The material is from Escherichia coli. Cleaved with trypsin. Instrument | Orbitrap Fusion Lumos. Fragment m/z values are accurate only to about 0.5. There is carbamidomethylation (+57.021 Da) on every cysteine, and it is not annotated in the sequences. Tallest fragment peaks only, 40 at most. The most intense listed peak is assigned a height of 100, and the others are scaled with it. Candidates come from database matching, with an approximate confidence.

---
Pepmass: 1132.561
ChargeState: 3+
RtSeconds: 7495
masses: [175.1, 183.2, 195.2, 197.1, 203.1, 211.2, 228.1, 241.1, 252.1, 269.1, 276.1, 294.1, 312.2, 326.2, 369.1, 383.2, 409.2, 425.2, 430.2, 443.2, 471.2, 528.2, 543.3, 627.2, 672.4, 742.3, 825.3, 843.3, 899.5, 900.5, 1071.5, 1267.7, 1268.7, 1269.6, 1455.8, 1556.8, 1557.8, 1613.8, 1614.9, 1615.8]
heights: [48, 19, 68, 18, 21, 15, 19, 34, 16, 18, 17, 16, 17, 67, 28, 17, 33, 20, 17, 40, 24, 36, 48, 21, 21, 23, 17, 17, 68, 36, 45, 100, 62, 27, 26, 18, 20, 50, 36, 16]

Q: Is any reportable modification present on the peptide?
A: No modification to report.

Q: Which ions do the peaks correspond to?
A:
ion	m/z
y1	175.1
y4	430.2
y5	543.3
y6	672.4
y8	899.5
y10	1071.5
y12	1267.7
y14	1455.8
y15	1556.8
y16	1613.8
b2	203.1
b4	471.2
b5	528.2
b6	627.2
b7	742.3
b8	843.3
b8-H2O	825.3
y8 isotope	900.5
y12 isotope	1268.7
y15 isotope	1557.8
y16 isotope	1614.9

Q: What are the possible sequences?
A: MAMHGVDTPIDYLNSHGTSTPVGDVKELAAIR (99%)

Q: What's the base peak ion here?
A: At m/z 1267.7 the ion is y12, which denotes the last 12 residues (PVGDVKELAAIR), charge 1+.

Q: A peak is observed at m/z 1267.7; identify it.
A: You are looking at y12 at m/z 1267.7, which corresponds to the last 12 residues (PVGDVKELAAIR), charge 1+.

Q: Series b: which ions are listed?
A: b2, b4, b5, b6, b7 and b8.

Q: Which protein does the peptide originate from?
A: 3-oxoacyl-[acyl-carrier-protein] synthase 1 (fabB, P0A953), residues 283 to 314.